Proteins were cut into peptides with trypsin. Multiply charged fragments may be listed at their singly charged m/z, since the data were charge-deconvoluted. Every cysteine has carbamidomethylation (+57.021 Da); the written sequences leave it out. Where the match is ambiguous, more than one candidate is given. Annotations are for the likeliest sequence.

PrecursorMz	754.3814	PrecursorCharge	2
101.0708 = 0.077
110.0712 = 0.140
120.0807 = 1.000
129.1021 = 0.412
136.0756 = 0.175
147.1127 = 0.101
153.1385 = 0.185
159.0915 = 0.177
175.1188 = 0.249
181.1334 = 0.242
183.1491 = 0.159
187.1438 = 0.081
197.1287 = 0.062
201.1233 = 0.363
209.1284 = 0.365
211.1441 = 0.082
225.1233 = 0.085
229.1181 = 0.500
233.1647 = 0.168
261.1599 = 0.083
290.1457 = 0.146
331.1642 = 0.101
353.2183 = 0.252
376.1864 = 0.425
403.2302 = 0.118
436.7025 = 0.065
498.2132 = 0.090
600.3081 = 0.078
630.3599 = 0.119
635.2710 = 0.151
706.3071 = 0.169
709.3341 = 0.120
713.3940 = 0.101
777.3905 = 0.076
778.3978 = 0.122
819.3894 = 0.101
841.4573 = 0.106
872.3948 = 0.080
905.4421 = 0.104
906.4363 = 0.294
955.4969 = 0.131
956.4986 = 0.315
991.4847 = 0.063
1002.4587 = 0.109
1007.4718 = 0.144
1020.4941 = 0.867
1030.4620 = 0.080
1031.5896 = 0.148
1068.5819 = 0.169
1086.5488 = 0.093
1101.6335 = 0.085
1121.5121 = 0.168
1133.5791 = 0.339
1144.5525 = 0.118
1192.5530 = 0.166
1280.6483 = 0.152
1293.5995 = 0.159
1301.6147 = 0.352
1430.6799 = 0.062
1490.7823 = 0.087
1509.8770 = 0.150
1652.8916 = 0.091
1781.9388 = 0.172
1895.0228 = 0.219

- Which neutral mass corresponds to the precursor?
  Computed: 1506.748 Da. Method: (m/z − 1.00728) × 2.

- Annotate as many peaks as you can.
  101.0708 -> Q immonium; 120.0807 -> F immonium; 175.1188 -> y(1); 201.1233 -> a(2); 229.1181 -> b(2); 290.1457 -> y(2); 376.1864 -> b(3); 403.2302 -> y(3); 630.3599 -> y(5); 713.3940 -> y(6)-CH4SO; 777.3905 -> y(6); 841.4573 -> y(7)-CH4SO; 905.4421 -> y(7); 955.4969 -> y(8)-CH4SO; 1002.4587 -> y(8)-NH3; 1068.5819 -> y(9)-CH4SO

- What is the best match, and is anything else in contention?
    DLFINQM[+15.9949]NLLDR, probability 99%

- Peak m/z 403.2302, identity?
  It is y(3) at m/z 403.2302: the last 3 residues (LDR), charge 1+.